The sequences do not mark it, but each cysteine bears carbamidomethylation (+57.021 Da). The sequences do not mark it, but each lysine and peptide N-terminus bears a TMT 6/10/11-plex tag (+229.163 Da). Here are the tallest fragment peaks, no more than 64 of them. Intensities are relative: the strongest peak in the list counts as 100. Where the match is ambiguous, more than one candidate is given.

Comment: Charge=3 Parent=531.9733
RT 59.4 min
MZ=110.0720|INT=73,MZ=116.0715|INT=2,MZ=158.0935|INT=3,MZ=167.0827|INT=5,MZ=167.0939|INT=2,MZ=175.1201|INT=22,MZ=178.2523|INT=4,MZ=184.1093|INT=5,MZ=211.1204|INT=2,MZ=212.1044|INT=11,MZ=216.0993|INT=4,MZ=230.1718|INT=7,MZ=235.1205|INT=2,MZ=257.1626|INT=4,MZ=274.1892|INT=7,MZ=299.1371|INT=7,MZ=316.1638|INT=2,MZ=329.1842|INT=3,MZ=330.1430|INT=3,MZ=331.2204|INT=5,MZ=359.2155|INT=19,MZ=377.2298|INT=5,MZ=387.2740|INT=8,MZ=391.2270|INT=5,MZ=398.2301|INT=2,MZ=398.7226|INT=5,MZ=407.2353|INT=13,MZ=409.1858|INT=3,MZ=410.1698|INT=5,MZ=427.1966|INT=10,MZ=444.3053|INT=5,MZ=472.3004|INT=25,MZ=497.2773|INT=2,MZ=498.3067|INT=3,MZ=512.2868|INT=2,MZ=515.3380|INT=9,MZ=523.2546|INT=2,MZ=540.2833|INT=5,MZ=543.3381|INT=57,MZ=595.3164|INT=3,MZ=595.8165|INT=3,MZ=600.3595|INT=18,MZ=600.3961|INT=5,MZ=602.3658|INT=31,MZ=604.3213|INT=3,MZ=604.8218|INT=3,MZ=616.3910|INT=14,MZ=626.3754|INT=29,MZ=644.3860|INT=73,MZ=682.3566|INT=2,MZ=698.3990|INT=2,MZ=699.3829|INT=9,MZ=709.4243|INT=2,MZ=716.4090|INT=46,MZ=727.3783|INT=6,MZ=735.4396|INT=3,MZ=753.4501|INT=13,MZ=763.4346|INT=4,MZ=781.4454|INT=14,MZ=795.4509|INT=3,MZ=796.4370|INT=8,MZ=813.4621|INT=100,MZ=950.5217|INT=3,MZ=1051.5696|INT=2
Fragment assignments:
- y1, 175.1201
- y2, 274.1892
- y3, 387.2740
- y4, 515.3380
- y5, 602.3658
- y6, 716.4090
- y7, 813.4621
- y7 2+, 407.2353
- y8, 950.5217
- y9, 1051.5696
- b1, 359.2155
- b2, 472.3004
- b3, 543.3381
- b4, 644.3860
- b5, 781.4454
- b5 2+, 391.2270
- b9 2+, 604.3213
- y1-NH3, 158.0935
- y2-NH3, 257.1626
- y4-NH3, 498.3067
- y6-H2O, 698.3990
- y6-NH3, 699.3829
- y7-H2O, 795.4509
- y7-NH3, 796.4370
- y7-H2O 2+, 398.2301
- y7-NH3 2+, 398.7226
- b4-H2O, 626.3754
- b5-H2O, 763.4346
- b9-H2O 2+, 595.3164
- a1, 331.2204
- a2, 444.3053
- a4, 616.3910
- a5, 753.4501
- int(PN-CO), 184.1093
- int(PN), 212.1044
- int(SQ), 216.0993
- int(HP), 235.1205
- int(PNS), 299.1371
- int(SQI), 329.1842
- int(NSQ), 330.1430
- int(PNSQ), 427.1966
- int(PNSQI), 540.2833
- immonium H, 110.0720
- whole tag, 230.1718
- b9-H2O 2+ isotope, 595.8165
- b9 2+ isotope, 604.8218
Likeliest peptide: ELATHPNSQIVR (prob. 0.99)
Theoretical neutral mass: 1592.8837 Da | Mass error: +9.0 ppm | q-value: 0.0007 | Source protein: Methionine import ATP-binding protein MetN (metN, Q24QI5)

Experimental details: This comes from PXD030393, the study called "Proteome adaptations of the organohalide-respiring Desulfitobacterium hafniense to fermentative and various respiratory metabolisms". The sample is from Desulfitobacterium hafniense DCB-2. Experimental condition: strain: DCB-2; material: cells; extract: OFF-Gel peptide fraction; fraction: 10. The digestion used trypsin. How were the spectra acquired? On Orbitrap Fusion Lumos, using HCD.